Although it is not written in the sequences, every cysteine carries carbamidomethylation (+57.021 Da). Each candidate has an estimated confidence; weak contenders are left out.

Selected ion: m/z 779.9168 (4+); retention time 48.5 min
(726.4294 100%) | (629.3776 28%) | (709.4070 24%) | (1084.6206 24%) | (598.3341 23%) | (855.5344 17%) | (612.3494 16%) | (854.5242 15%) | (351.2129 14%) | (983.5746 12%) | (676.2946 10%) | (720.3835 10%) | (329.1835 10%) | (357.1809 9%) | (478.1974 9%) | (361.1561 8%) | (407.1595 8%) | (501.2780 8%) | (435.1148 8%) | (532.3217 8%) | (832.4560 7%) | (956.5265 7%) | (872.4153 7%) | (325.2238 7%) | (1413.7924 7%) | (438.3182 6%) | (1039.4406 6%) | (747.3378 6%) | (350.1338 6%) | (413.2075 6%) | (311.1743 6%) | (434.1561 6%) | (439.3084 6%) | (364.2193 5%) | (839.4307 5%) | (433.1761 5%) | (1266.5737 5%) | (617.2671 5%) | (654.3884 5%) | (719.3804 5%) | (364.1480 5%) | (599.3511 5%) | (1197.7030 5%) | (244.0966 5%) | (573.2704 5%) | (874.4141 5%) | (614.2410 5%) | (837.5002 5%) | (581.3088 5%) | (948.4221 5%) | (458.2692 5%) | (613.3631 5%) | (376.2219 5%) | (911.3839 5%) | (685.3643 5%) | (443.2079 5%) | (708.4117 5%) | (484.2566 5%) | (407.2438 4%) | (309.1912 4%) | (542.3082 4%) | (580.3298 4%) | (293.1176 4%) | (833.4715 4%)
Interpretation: LGGEYAKLCCNPVKLSEITEKPPRTQK (secure)
PTMs: only the fixed ones
Elemental formula: C135H226N38O42S2
Intensity explained: 59%
Cleavages seen: 13 of 26
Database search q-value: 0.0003
Protein: NAD-dependent protein deacetylase sirtuin-1 (SIRT1, Q96EB6)
Location: 493-519
Organism: Homo sapiens
Measured neutral mass: 3115.638 Da
Fragment annotation:
(726.4294 100%) = y(6) | (629.3776 28%) = y(5) | (709.4070 24%) = y(6)-NH3 | (1084.6206 24%) = y(9) | (598.3341 23%) = unknown | (855.5344 17%) = unknown | (612.3494 16%) = y(5)-NH3 | (854.5242 15%) = y(7) | (351.2129 14%) = unknown | (983.5746 12%) = y(8) | (676.2946 10%) = unknown | (720.3835 10%) = unknown | (329.1835 10%) = a(4) | (357.1809 9%) = b(4) | (478.1974 9%) = unknown | (361.1561 8%) = unknown | (407.1595 8%) = internal GGEY | (501.2780 8%) = unknown | (435.1148 8%) = internal CCN | (532.3217 8%) = y(4) | (832.4560 7%) = b(8) | (956.5265 7%) = unknown | (872.4153 7%) = unknown | (325.2238 7%) = internal PVK | (1413.7924 7%) = y(12) | (438.3182 6%) = unknown | (1039.4406 6%) = unknown | (747.3378 6%) = unknown | (350.1338 6%) = unknown | (413.2075 6%) = unknown | (311.1743 6%) = internal NPV | (434.1561 6%) = internal LCC | (439.3084 6%) = unknown | (364.2193 5%) = unknown | (839.4307 5%) = unknown | (433.1761 5%) = unknown | (1266.5737 5%) = b(11) | (617.2671 5%) = unknown | (654.3884 5%) = internal PVKLSE | (719.3804 5%) = b(7) | (364.1480 5%) = unknown | (599.3511 5%) = y(10)²⁺ | (1197.7030 5%) = y(10) | (244.0966 5%) = internal GGE | (573.2704 5%) = b(6)-H2O | (874.4141 5%) = unknown | (614.2410 5%) = unknown | (837.5002 5%) = y(7)-NH3 | (581.3088 5%) = unknown | (948.4221 5%) = unknown | (458.2692 5%) = unknown | (613.3631 5%) = unknown | (376.2219 5%) = y(3) | (911.3839 5%) = unknown | (685.3643 5%) = unknown | (443.2079 5%) = unknown | (708.4117 5%) = y(6)-H2O | (484.2566 5%) = unknown | (407.2438 4%) = unknown | (309.1912 4%) = unknown | (542.3082 4%) = unknown | (580.3298 4%) = unknown | (293.1176 4%) = internal EY | (833.4715 4%) = unknown

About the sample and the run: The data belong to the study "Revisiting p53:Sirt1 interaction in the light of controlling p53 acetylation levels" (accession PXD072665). The sample analysed here came from Homo sapiens. The study examines how the deacetylase Sirt1 binds and deacetylates the tumor suppressor p53, using recombinant proteins expressed in E. coli. Acetylated and non-acetylated p53 variants (monomeric, dimeric, tetrameric) were incubated with Sirt1 and analysed by native MS, time-resolved deacetylation LC-MS and DSBU cross-linking MS. Conditions of this sample: material: recombinant Sirt1; treatment: DSBU cross-linking; extract: AspN and trypsin digest. Digestion protease: trypsin.